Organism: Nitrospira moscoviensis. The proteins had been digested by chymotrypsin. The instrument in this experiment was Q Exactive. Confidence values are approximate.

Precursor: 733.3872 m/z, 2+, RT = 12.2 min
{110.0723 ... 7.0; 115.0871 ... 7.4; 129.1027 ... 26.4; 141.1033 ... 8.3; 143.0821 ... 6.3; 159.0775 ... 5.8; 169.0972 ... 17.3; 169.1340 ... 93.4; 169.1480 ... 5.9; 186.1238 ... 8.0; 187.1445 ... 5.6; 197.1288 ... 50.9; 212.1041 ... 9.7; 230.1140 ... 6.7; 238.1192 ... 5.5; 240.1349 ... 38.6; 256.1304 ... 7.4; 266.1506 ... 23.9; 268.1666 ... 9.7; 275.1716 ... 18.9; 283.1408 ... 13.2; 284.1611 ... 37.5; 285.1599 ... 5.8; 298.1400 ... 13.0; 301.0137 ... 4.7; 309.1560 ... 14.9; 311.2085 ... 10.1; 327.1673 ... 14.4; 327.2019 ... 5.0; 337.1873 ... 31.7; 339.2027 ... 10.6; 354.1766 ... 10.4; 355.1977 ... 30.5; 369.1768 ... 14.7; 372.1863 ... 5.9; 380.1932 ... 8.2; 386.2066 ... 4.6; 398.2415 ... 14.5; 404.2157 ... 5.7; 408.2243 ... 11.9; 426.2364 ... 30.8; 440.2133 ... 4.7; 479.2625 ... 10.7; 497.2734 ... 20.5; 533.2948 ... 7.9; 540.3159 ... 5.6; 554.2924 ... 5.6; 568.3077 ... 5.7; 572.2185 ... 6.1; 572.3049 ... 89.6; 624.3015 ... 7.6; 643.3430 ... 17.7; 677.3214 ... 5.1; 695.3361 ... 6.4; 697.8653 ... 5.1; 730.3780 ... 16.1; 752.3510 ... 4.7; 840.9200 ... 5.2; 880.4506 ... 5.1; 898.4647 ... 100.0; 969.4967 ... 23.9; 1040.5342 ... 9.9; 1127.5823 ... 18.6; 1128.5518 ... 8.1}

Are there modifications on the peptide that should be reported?
Nope.

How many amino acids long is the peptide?
The peptide has 17 residues.

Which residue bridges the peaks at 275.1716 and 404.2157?
The gap equals 129.0441 and corresponds to glutamate (E), which has a residue mass of 129.0426.

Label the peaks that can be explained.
[(115.09, "a(2)"), (129.10, "y(1)-H2O"), (141.10, "internal AP-CO"), (143.08, "b(2)"), (159.08, "internal SA"), (169.10, "internal AP"), (169.13, "internal PV-CO"), (186.12, "y(2)-H2O"), (197.13, "internal PV"), (212.10, "internal SAA-H2O"), (230.11, "internal SAA"), (238.12, "internal PAS-H2O"), (240.13, "b(3)"), (256.13, "internal PAS"), (266.15, "internal PVS-H2O"), (268.17, "internal APV"), (275.17, "y(3)"), (284.16, "internal PVS"), (298.14, "internal PAE"), (311.21, "a(4)"), (327.17, "internal SAAP"), (339.20, "b(4)"), (355.20, "internal APVS"), (369.18, "internal APAE"), (386.21, "y(4)-H2O"), (398.24, "a(5)"), (404.22, "y(4)"), (408.22, "b(5)-H2O"), (426.24, "b(5)"), (479.26, "b(6)-H2O"), (497.27, "b(6)"), (540.32, "a(7)"), (554.29, "y(6)-H2O"), (568.31, "b(7)"), (572.30, "y(6)"), (643.34, "y(7)"), (697.87, "y(16)²⁺"), (730.38, "y(8)"), (880.45, "y(10)-H2O"), (898.46, "y(10)"), (969.50, "y(11)"), (1040.53, "y(12)"), (1127.58, "y(13)")]

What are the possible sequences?
AAPVSAAPASAPAEAGK [99%]